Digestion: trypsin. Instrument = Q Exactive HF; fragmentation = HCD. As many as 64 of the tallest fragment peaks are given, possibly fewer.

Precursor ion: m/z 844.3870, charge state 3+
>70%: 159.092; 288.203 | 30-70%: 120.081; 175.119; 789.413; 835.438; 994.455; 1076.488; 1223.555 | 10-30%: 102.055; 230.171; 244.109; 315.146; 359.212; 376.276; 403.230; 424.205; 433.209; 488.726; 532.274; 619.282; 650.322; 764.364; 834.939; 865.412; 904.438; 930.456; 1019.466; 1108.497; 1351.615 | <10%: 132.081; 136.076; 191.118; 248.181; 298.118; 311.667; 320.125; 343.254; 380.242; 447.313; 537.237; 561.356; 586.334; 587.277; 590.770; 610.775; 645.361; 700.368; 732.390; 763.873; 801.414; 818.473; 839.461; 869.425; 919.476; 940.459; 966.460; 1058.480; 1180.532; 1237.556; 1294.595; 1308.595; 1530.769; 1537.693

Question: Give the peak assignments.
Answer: 175.119 (y(1) +R) | 288.203 (y(2) +I) | 403.230 (y(3) +D) | 532.274 (y(4) +E) | 645.361 (y(5) +L) | 732.390 (y(6) +S) | 789.413 (y(7) +G) | 904.438 (y(8) +D) | 1019.466 (y(9) +D) | 1076.488 (y(10) +G) | 1223.555 (y(11) +F) | 1294.595 (y(12) +A) | 1351.615 (y(13) +G) | 1537.693 (y(14) +W) | 537.237 (b(2) +[TMT6plex]-M[Oxidation]C[Carbamidomethyl]) | 650.322 (b(3) +I) | 764.364 (b(4) +N) | 865.412 (b(5) +T) | 994.455 (b(6) +E) | 1180.532 (b(7) +W) | 1237.556 (b(8) +G) | 1308.595 (b(9) +A) | 1058.480 (y(10)-18) | 700.368 (b(4)-64) | 801.414 (b(5)-64) | 930.456 (b(6)-64) | 966.460 (a(6)) | 244.109 (int(WG)) | 315.146 (int(WGA)) | 320.125 (int(FGD)) | 102.055 (imm(E)) | 120.081 (imm(F)) | 159.092 (imm(W)) | 230.171 (tag ion)

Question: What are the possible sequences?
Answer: [TMT6plex]-M[Oxidation]C[Carbamidomethyl]INTEWGAFGDDGSLEDIR [0.99]

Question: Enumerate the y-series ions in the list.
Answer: y1, y2, y3, y4, y5, y6, y7, y8, y9, y10, y11, y12, y13 and y14.

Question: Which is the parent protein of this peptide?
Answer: Hexokinase-1 (Hk1, P05708), residues 255 to 274.